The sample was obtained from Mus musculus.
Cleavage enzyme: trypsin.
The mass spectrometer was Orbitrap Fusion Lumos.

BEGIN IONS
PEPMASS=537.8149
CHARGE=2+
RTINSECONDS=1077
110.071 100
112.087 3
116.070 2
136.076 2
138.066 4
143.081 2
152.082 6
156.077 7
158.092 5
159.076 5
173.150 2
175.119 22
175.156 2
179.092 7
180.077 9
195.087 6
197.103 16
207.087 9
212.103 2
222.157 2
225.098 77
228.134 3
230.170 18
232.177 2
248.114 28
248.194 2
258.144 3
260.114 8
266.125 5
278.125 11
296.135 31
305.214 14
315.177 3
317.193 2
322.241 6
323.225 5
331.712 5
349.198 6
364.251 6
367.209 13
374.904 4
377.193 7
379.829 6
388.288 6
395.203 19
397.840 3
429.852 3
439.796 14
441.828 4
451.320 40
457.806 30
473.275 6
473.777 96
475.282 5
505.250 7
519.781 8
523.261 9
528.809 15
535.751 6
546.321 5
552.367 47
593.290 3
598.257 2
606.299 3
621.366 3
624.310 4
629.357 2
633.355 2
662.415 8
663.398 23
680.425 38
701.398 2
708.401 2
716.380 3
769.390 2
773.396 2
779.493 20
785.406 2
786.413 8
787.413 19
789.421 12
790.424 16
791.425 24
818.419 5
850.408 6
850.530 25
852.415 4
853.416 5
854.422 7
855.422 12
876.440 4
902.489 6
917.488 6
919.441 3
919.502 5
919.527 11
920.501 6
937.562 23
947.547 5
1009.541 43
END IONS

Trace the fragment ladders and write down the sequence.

The precursor ion at m/z 537.8149 carries charge 2+, so its neutral mass is 1073.615 Da.

Starting from water plus a proton (19.018), the y series reads from the C-terminus:
y1 451.320: +432.302 = K(+304.21)
y2 552.367: +101.047 = T
y3 680.425: +128.058 = Q
y4 779.493: +99.068 = V
y5 850.530: +71.037 = A
y6 937.562: +87.032 = S
Final y -> MH+: 137.06 = H

Beginning at a proton (1.007), read the b ions from the N-terminus:
b2 225.098: +224.091 = a gap that fits H + S (order open)
b3 296.135: +71.037 = A
b4 395.203: +99.068 = V
b5 523.261: +128.058 = Q
b6 624.310: +101.049 = T
Going from the last b ion to the whole peptide (MH+ minus water): 432.30 = K(+304.21)

Assigned peptide HSAVQTK[TMTpro], theoretical mass 1073.615 Da.

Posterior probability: 99%
Assigned peaks: 451.320 is y1; 552.367 is y2; 680.425 is y3; 779.493 is y4; 850.530 is y5; 937.562 is y6; 225.098 is b2; 296.135 is b3; 395.203 is b4; 523.261 is b5; 624.310 is b6; 662.415 is y3-H2O; 663.398 is y3-NH3; 207.087 is b2-H2O; 278.125 is b3-H2O; 377.193 is b4-H2O; 505.250 is b5-H2O; 606.299 is b6-H2O; 197.103 is a2; 367.209 is a4; 528.809 is p-H2O++; 159.076 is internal SA; 228.134 is internal VQ; 258.144 is internal SAV; 110.071 is Imm-H; 305.214 is tag ion